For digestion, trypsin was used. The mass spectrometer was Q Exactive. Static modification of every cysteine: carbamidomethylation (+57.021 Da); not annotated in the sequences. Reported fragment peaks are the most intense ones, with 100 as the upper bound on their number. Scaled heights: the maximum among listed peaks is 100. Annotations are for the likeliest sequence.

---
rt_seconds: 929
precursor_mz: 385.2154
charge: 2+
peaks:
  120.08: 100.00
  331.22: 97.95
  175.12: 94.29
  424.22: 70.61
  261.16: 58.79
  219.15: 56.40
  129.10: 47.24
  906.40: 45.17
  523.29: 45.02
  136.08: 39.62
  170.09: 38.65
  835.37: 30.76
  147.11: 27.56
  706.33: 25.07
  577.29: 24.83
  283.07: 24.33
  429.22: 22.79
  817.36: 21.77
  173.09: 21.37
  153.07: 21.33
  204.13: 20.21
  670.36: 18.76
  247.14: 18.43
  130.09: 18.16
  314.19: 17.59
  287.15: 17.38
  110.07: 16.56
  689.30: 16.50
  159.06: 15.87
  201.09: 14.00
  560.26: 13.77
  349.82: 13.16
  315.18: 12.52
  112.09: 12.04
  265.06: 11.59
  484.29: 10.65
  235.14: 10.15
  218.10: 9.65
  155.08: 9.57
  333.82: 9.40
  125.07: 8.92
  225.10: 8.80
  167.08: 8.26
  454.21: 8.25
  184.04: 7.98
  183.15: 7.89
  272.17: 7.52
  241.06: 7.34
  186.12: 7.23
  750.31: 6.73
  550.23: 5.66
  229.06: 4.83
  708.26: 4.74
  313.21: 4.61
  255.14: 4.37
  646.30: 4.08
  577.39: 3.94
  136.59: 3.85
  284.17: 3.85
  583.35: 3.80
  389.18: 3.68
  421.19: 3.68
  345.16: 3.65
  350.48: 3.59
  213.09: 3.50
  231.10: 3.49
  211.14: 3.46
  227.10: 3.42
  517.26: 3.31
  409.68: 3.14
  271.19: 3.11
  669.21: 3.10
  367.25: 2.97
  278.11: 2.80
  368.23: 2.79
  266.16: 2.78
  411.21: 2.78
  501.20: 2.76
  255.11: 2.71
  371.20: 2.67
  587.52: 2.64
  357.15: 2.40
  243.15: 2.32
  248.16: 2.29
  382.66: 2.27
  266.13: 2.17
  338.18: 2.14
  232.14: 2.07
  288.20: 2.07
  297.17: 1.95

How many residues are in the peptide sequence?
It contains 7 residues.

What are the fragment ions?
147.11 y1, 204.13 y2, 261.16 y3, 424.22 y4, 523.29 y5, 670.36 y6, 247.14 b2, 129.10 y1-H2O, 130.09 y1-NH3, 186.12 y2-H2O, 243.15 y3-H2O, 219.15 a2, 278.11 internal YGG, 120.08 imm(F), 136.08 imm(Y)

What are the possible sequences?
1. VFVYGGK (0.99)
Likely also present: NMAEEMDRR (3+), giving 175.12 y1, 331.22 y2, 577.29 y4, 706.33 y5, 835.37 y6, 906.40 y7